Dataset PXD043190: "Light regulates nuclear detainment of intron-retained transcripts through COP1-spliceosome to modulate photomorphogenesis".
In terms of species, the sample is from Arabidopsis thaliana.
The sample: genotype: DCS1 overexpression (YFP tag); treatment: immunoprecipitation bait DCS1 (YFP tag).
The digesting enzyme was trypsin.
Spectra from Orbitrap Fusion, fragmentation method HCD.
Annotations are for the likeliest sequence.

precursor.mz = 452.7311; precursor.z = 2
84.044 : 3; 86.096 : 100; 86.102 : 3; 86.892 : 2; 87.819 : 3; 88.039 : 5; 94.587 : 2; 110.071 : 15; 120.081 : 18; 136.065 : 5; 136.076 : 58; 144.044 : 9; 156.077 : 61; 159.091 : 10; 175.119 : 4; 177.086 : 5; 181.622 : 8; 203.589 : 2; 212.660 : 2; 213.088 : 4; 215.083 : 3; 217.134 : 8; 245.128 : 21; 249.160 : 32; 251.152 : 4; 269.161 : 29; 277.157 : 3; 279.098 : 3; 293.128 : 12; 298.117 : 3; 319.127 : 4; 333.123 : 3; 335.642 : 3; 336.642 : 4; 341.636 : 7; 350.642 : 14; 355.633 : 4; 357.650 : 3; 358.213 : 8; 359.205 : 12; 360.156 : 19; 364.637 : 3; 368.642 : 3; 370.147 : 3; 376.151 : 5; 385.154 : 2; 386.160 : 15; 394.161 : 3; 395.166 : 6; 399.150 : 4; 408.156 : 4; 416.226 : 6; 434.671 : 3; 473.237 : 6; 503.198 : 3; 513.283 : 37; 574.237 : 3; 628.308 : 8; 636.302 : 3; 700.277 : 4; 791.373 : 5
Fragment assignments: 156.077 [y1], 269.161 [y2], 416.226 [y3], 513.283 [y4], 628.308 [y5], 791.373 [y6], 277.157 [b2], 636.302 [b5], 251.152 [y2-H2O], 249.160 [a2], 213.088 [int(DP)], 217.134 [int(PF-CO)], 245.128 [int(PF)], 279.098 [int(YD)], 358.213 [int(PFL)], 360.156 [int(DPF)], 376.151 [int(YDP)], 473.237 [int(DPFL)], 86.096 [imm L/I], 88.039 [imm D], 110.071 [imm H], 120.081 [imm F], 136.076 [imm Y]
Match: IYDPFLH, probability 99%
Modified residues: none
Formula: C45H61N9O11
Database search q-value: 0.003
From protein: Protein TIC 214 (TIC214, P56785)
Location: 484-490
Neutral mass: 903.448 Da
Specificity: one end was not made by the enzyme
Residues the ladder does not order: none